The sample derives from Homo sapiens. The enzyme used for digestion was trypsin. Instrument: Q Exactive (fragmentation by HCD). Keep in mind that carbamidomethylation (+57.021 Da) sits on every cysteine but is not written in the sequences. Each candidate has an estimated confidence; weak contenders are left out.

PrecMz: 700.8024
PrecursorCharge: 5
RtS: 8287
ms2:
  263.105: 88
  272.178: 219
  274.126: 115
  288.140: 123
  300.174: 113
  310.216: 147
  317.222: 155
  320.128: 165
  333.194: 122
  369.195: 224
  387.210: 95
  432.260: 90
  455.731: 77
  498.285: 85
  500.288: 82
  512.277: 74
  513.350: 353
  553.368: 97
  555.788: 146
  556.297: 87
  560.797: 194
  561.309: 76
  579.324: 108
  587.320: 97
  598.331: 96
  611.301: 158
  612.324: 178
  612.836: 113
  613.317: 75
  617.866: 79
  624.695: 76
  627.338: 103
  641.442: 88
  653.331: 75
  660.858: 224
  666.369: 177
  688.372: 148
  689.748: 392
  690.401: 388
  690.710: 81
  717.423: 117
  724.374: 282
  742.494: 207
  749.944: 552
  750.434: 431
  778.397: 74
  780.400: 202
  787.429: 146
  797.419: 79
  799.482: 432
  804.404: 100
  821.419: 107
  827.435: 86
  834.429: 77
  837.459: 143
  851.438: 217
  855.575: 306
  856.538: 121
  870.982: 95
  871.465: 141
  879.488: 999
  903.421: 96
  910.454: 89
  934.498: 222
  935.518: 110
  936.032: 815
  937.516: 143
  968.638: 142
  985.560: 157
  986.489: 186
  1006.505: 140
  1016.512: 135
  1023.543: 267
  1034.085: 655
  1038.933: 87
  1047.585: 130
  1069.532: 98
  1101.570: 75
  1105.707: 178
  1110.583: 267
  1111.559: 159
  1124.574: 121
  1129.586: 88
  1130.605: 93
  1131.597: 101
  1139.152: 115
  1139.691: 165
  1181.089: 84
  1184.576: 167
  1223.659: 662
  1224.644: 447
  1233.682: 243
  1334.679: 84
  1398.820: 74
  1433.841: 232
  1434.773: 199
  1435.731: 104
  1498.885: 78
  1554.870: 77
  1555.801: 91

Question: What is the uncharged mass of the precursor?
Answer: Computed: 3498.976 Da. Method: (m/z − 1.00728) × 5.

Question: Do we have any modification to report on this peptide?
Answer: No, none.

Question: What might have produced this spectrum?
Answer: VTWLAETTHALPIPVICVTYEHLITKPVLGK - near certain

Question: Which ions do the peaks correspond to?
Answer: 317.222 is y3; 513.350 is y5; 641.442 is y6; 742.494 is y7; 855.575 is y8; 968.638 is y9; 1105.707 is y10; 553.368 is y10++; 1498.885 is y13; 749.944 is y13++; 799.482 is y14++; 879.488 is y15++; 936.032 is y16++; 985.560 is y17++; 1034.085 is y18++; 689.748 is y18+++; 1139.152 is y20++; 387.210 is b3; 500.288 is b4; 1110.583 is b10; 555.788 is b10++; 1223.659 is b11; 612.324 is b11++; 660.858 is b12++; 690.401 is y12-H2O++; 870.982 is y15-NH3++; 369.195 is b3-H2O; 1124.574 is b20-H2O++; 272.178 is internal WL-CO; 274.126 is internal IC; 288.140 is internal TW; 300.174 is internal WL; 310.216 is internal IPV

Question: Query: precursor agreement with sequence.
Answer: The theoretical m/z is 700.7935, which gives an error of +12.7 ppm.

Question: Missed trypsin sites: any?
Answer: Zero missed sites.